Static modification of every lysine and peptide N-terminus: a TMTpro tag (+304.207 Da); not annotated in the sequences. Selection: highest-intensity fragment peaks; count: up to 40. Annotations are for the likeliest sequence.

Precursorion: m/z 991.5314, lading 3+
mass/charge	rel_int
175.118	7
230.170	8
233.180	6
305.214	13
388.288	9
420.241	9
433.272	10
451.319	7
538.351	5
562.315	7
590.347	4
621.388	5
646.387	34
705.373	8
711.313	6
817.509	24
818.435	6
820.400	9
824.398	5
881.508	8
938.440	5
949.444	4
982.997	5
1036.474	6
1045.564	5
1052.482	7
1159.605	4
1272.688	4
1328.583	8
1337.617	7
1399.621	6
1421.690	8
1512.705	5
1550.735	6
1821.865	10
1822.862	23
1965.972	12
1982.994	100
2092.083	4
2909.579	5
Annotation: 305.214: tag ion, 420.241: b1, 451.319: y1, 538.351: y2, 590.347: b3, 621.388: y3-CH4SO, 705.373: b4, 817.509: y5-CH4SO, 820.400: b5, 881.508: y5, 949.444: b6, 1036.474: b7, 1328.583: b9, 1399.621: b10, 1512.705: b11, 2092.083: b13
Interpretation: DGIDDESYEAIFKPVM[Oxidation]SK [0.99]
Modified residues: oxidation on M16
Bonds covered: 12 of 17
Protein match: Histone deacetylase 1 (Hdac1, O09106)
Location: 230-247
Measured neutral mass: 2971.572 Da
Order not fixed by the main ion series: G2-I3, Y8-E9, F12-K13, P14-M16

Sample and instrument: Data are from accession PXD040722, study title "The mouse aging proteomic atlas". Organism(s): Mus musculus. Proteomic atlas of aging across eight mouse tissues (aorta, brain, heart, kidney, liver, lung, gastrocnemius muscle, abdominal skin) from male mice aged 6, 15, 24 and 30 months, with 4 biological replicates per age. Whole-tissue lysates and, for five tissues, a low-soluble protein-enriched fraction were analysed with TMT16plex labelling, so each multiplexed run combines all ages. Experimental condition: strain: C57BL/6J; genotype: wild type; mixed in run: ages 6, 15, 24 and 30 months. Cleavage enzyme: trypsin. Note that the instrument was Orbitrap Fusion Lumos.